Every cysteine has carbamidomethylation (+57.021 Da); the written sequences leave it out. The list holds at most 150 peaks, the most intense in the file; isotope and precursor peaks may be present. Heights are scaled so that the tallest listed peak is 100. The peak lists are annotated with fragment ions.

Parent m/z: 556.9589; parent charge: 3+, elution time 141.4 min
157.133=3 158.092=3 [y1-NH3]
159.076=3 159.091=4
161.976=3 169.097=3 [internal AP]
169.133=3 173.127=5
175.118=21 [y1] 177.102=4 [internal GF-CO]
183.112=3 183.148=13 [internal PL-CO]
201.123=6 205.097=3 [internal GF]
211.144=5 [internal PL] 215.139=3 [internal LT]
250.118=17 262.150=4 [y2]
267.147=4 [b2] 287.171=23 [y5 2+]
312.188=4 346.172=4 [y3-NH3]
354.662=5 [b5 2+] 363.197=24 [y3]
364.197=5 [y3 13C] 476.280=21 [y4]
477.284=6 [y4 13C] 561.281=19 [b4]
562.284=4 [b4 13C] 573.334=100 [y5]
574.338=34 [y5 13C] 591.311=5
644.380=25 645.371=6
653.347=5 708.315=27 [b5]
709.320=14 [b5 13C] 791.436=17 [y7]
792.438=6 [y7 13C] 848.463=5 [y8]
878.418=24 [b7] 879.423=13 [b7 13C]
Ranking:
#1 LH(+15.99)FFM(+15.99)IGFAPLTSR	75%
Observed mass: 1667.855 Da

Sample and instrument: The enzyme used for digestion was trypsin. These spectra were measured on Q Exactive.